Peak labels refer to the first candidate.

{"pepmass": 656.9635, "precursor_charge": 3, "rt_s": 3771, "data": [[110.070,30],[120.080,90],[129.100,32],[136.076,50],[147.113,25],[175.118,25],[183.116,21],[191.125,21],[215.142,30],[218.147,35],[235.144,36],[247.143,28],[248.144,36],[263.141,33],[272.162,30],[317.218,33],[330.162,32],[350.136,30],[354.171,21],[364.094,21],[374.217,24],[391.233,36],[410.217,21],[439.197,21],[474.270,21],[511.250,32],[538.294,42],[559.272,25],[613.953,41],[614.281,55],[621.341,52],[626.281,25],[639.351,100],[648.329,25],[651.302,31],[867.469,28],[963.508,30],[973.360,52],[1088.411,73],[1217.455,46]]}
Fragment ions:
| m/z | ion |
|---|---|
| 120.080 | imm. F |
| 136.076 | imm. Y |
| 147.113 | y1 |
| 218.147 | y2 |
| 317.218 | y3 |
| 391.233 | b3 |
| 538.294 | b4 |
| 621.341 | b5-H2O |
| 639.351 | b5 |
| 867.469 | b7 |
| 1217.455 | y8 |
Peptide: KYVFTIDDDC(gsh)FVAK
Certainty: highly likely, 85%
Runners-up: something unlisted (less likely, 15%)
Chemical formula: C87H129N19O29S2 | Error: +2.1 ppm

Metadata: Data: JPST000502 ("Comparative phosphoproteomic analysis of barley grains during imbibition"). Conditions of this sample: organism: Hordeum vulgare; strain: Golden Promise; material: embryo; extract: phosphopeptide enrichment (HAMMOC, titania). Digestion: trypsin. Acquisition was done on TripleTOF 5600.